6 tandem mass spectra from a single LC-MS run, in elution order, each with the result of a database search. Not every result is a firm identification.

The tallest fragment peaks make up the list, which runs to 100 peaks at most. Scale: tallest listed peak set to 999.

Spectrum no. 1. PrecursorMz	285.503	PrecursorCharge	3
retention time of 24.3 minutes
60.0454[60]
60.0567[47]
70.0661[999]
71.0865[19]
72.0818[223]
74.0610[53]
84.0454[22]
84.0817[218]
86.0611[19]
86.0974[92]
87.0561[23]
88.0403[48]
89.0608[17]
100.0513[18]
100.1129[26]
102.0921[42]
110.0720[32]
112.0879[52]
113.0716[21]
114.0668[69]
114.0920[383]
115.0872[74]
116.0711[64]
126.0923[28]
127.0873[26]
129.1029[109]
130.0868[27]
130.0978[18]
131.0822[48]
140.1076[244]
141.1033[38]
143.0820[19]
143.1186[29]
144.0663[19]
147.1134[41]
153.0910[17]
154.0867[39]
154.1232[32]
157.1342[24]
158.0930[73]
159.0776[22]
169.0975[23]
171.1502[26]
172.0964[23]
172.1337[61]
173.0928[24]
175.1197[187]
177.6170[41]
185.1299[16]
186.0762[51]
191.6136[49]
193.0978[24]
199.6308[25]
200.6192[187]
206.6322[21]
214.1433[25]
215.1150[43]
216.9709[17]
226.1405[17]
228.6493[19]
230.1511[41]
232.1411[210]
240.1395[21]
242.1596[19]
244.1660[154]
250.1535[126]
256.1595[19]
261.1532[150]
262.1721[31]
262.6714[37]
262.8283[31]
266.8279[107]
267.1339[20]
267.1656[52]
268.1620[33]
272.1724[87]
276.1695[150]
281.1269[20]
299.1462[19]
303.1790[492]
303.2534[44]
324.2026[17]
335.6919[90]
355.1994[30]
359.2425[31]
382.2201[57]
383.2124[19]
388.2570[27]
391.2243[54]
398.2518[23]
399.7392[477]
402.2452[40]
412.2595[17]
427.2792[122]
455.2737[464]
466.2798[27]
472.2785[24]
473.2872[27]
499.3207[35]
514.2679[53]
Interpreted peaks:
175.12: y1 +R
232.14: y2 +G
303.18: y3 +A
200.62: y4++ +P
153.09: y5+++ +G
172.10: y6+++ +G
335.69: y7++ +R
398.25: b3 +K(prop)RG
199.63: b3++
455.27: b4 +G
158.09: y1-NH3
215.12: y2-NH3
382.22: y4-H2O
324.20: b2-NH3
157.13: a1
427.28: a4
70.07: P immonium
112.09: R-NH3 immonium
Match: K(prop)RGGPAGR [medium, 75%]; or (prop)-KRGGPAGR [very low, 15%]
Positional isomers that this scan does not fully resolve.

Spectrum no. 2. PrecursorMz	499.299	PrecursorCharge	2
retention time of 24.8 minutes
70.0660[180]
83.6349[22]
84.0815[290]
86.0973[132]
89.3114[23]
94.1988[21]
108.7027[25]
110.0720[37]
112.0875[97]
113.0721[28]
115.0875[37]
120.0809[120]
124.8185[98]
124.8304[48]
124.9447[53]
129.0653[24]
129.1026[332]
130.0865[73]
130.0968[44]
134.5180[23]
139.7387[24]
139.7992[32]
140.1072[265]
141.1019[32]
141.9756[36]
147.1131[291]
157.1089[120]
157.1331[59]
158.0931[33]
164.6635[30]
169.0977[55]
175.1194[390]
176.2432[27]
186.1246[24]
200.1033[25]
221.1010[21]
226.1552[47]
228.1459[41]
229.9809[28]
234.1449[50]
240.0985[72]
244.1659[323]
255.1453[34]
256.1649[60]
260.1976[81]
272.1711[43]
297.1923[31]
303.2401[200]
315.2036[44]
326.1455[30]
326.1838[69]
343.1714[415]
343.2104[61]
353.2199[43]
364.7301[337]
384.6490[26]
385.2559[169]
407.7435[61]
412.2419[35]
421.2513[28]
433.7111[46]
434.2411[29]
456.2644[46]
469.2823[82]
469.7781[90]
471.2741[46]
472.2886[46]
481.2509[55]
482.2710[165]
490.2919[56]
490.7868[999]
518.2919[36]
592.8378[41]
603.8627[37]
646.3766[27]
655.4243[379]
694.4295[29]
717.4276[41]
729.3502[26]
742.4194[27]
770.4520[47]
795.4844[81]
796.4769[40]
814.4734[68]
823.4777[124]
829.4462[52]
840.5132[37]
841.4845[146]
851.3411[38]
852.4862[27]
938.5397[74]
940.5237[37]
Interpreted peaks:
175.12: y1 +R
343.21: y3 +PA
655.42: y5 +KK(prop)
770.45: y6 +D
841.48: y7 +A
421.25: y7++
228.15: b2 +RA
343.17: b3 +D
471.27: b4 +K
823.48: b7 +K(prop)PA
412.24: b7++
157.11: y1-H2O
158.09: y1-NH3
326.18: y3-NH3
326.15: b3-NH3
795.48: a7
490.29: parent-H2O++
490.79: parent-NH3++
353.22: internal K(prop)PA
70.07: P immonium
84.08: K-NH3 immonium
112.09: R-NH3 immonium
Match: RADKK(prop)PAR [medium, 70%]; or RADK(prop)KPAR [very low, 20%]
Positional isomers that this scan does not fully resolve.

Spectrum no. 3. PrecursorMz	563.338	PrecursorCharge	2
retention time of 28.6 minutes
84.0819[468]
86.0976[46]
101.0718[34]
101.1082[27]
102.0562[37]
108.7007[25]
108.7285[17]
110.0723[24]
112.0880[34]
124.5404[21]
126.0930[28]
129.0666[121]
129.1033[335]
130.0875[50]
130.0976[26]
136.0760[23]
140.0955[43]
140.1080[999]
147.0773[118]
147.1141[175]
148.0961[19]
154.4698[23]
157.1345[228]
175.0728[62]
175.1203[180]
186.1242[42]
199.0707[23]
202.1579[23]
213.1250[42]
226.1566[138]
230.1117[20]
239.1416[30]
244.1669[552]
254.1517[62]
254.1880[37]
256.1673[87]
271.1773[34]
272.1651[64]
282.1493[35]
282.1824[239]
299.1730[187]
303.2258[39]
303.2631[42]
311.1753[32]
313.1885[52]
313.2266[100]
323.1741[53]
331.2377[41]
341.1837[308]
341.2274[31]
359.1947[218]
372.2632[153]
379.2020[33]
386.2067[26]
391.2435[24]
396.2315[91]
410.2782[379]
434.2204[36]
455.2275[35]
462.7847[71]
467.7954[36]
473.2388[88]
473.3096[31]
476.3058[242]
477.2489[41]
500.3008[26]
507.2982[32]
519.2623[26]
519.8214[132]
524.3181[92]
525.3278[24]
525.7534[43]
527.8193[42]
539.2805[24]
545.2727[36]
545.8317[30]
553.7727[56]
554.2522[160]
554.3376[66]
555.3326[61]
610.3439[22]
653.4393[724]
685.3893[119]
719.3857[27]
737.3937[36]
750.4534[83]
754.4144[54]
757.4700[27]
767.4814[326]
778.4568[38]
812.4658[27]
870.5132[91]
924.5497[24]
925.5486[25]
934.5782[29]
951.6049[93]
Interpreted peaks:
147.11: y1 +K
244.17: y2 +P
372.26: y3 +K
653.44: y5 +PK(prop)
767.48: y6 +N
951.60: y7 +K(prop)
476.31: y7++
519.82: y8++ +S
175.07: b2 +SS
359.19: b3 +K(prop)
473.24: b4 +N
754.41: b6 +PK(prop)
129.10: y1-H2O
130.09: y1-NH3
226.16: y2-H2O
750.45: y6-NH3
934.58: y7-NH3
467.80: y7-NH3++
341.18: b3-H2O
455.23: b4-H2O
737.39: b6-NH3
147.08: a2
554.34: parent-H2O++
386.21: internal SK(prop)N
410.28: internal PK(prop)K
84.08: K-NH3 immonium
101.11: K immonium
Match: SSK(prop)NPK(prop)KPK [fairly high, 90%]
Elemental formula: C50H88N14O15; Monoisotopic mass: 1124.6554 Da; Bonds covered: 7 of 8; Order not fixed by the main ion series: P5-K6

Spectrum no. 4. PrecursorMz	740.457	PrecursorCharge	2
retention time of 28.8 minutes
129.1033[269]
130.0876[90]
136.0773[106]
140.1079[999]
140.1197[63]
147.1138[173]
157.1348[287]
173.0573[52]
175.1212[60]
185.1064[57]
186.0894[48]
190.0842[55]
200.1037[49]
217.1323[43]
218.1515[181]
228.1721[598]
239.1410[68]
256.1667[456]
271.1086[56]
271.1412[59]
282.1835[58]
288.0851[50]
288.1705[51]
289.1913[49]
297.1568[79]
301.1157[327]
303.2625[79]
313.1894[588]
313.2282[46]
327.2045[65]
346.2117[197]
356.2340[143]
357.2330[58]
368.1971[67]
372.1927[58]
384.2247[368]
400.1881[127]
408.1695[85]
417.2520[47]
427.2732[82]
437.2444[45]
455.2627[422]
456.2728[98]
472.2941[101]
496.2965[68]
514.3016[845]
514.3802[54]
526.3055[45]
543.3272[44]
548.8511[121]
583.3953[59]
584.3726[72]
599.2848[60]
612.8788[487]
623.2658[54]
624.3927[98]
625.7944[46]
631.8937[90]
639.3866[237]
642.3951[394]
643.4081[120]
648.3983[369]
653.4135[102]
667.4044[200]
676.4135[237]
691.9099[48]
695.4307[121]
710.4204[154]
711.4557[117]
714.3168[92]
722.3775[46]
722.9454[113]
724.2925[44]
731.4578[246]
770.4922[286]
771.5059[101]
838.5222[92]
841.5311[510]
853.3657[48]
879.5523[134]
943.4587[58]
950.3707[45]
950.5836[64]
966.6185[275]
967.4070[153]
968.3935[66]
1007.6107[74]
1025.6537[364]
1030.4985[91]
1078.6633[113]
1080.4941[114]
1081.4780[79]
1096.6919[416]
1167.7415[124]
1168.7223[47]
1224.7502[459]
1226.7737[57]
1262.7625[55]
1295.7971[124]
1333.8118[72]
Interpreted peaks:
147.11: y1 +K
218.15: y2 +A
289.19: y3 +A
346.21: y4 +G
417.25: y5 +A
514.30: y6 +P
642.40: y7 +K
256.17: b2 +K(prop)A
313.19: b3 +G
384.22: b4 +A
455.26: b5 +A
129.10: y1-H2O
130.09: y1-NH3
239.14: b2-NH3
157.13: a1
228.17: a2
356.23: a4
200.10: internal AGA
271.14: internal AGAA
297.16: internal PAGA
368.20: internal PAGAA
Match: K(prop)AGAAKPRKPAGAAK isolated at M+2 [medium, 75%]

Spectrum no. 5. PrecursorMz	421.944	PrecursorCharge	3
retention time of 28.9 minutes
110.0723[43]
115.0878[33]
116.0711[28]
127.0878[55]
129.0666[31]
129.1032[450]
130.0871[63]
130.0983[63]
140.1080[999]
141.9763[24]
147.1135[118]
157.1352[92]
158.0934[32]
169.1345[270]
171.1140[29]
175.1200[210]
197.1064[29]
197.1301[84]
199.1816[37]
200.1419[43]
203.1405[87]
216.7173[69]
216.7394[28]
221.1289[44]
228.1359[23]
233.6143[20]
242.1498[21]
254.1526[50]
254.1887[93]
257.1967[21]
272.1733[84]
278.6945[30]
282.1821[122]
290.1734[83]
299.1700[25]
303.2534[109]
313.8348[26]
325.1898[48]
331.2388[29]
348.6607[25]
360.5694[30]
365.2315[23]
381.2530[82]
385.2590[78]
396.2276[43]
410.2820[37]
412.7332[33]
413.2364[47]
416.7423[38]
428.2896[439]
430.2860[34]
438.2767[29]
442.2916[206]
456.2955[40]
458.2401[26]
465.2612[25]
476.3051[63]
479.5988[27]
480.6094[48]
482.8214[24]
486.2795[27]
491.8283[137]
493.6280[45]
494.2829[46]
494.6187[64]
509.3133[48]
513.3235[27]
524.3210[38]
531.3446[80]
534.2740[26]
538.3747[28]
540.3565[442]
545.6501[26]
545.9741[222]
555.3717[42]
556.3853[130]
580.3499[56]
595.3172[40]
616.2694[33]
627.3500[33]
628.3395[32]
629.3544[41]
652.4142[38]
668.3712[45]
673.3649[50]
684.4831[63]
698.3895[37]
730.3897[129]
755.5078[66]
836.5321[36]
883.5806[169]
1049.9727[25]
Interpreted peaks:
147.11: y1 +K
331.24: y2 +K(prop)
428.29: y3 +P
556.39: y4 +K
278.69: y4++
684.48: y5 +K
755.51: y6 +A
883.58: y8 +GA
442.29: y8++
491.83: y9++ +V
540.36: y10++ +P
360.57: y10+++
282.18: b2 +K(prop)P
381.25: b3 +V
438.28: b4 +G
509.31: b5 +A
580.35: b6 +A
836.53: b8 +KK
129.10: y1-H2O
130.09: y1-NH3
410.28: y3-H2O
538.37: y4-H2O
157.14: a1
254.19: a2
228.14: internal VGA
254.15: internal PVG
325.19: internal PVGA
396.23: internal PVGAA
524.32: internal PVGAAK
Match: K(prop)PVGAAKKPK(prop)K [fairly high, 90%]
Elemental formula: C59H106N16O14; Monoisotopic mass: 1262.8074 Da; Bonds covered: 10 of 10; Order not fixed by the main ion series: none

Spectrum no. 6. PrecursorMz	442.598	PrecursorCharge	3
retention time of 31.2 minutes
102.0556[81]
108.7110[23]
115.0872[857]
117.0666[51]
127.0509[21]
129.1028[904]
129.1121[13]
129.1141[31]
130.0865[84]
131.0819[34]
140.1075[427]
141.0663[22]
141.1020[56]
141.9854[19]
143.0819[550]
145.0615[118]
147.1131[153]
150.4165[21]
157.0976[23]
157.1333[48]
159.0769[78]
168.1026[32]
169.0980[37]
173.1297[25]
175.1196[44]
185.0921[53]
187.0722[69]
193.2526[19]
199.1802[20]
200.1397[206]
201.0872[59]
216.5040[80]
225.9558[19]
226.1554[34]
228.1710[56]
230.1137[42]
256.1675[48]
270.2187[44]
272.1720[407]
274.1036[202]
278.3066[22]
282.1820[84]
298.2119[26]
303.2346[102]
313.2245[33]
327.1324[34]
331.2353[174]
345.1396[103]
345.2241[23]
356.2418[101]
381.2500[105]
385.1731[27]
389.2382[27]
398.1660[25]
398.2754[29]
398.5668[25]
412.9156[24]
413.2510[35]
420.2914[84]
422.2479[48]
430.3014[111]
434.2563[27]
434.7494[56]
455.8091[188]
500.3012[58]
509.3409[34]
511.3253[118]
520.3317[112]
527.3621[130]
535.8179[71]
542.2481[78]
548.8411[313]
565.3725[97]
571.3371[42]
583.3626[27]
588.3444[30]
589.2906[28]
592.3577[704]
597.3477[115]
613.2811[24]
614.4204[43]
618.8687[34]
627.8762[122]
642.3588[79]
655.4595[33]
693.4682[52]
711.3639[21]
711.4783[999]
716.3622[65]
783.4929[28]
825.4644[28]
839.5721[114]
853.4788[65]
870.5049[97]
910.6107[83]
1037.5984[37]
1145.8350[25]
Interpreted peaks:
147.11: y1 +K
331.24: y2 +K(prop)
430.30: y3 +V
614.42: y4 +K(prop)
711.48: y5 +P
356.24: y5++
839.57: y6 +K
420.29: y6++
910.61: y7 +A
455.81: y7++
520.33: y8++ +E
548.84: y9++ +G
592.36: y10++ +S
627.88: y11++ +A
143.08: b2 +AA
230.11: b3 +S
129.10: y1-H2O
130.09: y1-NH3
313.22: y2-H2O
511.33: y8-H2O++
618.87: y11-H2O++
398.17: b5-H2O
115.09: a2
117.07: internal SG-CO
127.05: internal SG-H2O
131.08: internal AS-CO
141.07: internal AS-H2O
145.06: internal SG
159.08: internal AS
187.07: internal GE
200.14: internal AK
201.09: internal EA
226.16: internal KP
274.10: internal SGE
282.18: internal PK(prop)
345.14: internal ASGE
381.25: internal PK(prop)V
565.37: internal PK(prop)VK(prop)
102.06: E immonium
Match: AASGEAKPK(prop)VK(prop)K [fairly high, 90%]
Elemental formula: C59H104N16O18; Monoisotopic mass: 1324.7715 Da; Bonds covered: 11 of 11; Order not fixed by the main ion series: none

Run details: Material from Homo sapiens was analysed. The study asks how pediatric glioma histone H3.3 mutations (K27M, G34R, G34V) affect histone modifications alongside aberrant DNA repair. U2OS cells expressing SNAP-tagged wild-type or mutant H3.3 were extracted, and histone bands were profiled for post-translational modifications by label-free LC-MS/MS, with solvent blanks included. Conditions of this sample: strain: U2OS; material: cells (histone gel bands from total extract). Cleavage enzyme: trypsin. The peptide ions were fragmented by HCD; the mass spectrometer was Q Exactive HF.